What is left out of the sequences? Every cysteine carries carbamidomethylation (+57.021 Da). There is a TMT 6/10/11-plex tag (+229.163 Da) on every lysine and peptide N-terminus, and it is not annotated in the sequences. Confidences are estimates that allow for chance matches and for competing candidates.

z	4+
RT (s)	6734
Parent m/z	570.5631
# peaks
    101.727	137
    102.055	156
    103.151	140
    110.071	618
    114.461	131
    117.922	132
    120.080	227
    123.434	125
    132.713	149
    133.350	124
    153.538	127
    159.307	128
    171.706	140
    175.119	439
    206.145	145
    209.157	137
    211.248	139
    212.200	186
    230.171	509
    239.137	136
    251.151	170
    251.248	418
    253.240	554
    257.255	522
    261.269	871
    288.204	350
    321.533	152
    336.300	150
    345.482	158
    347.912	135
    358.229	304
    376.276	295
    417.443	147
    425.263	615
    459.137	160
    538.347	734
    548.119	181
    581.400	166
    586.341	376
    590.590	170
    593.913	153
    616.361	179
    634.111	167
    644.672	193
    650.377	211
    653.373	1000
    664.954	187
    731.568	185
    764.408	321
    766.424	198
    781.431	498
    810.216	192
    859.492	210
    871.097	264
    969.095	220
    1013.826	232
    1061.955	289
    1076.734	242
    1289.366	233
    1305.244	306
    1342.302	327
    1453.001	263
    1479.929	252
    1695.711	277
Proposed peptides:
1) QLDAEREQVSLQDIHLR [confident]
Monoisotopic mass: 2278.2232 Da
Explained intensity: 34%
Bond coverage: 8 of 16
Neutral mass: 2278.223 Da
Assigned peaks: Imm-E at 102.055 | Imm-H at 110.071 | y1 at 175.119 | tag ion at 230.171 | y2 at 288.204 | b1 at 358.229 | y3 at 425.263 | y4 at 538.347 | b3 at 586.341 | y5 at 653.373 | y6-NH3 at 764.408 | y6 at 781.431

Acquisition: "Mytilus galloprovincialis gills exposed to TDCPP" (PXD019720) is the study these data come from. Species sampled: Mytilus galloprovincialis. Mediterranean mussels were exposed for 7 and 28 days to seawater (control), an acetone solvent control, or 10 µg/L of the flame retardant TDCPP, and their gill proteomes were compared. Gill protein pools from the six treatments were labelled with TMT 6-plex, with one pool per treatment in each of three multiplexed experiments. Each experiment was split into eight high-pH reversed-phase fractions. Sample conditions: run type: fraction series; material: gills; mixed conditions: control, solvent control (acetone) and TDCPP 10 µg/L at 7 and 28 days; extract: high pH reversed-phase peptide fraction; fraction: fraction 3. For digestion, trypsin was used. Mass spectrometer: LTQ Orbitrap Elite.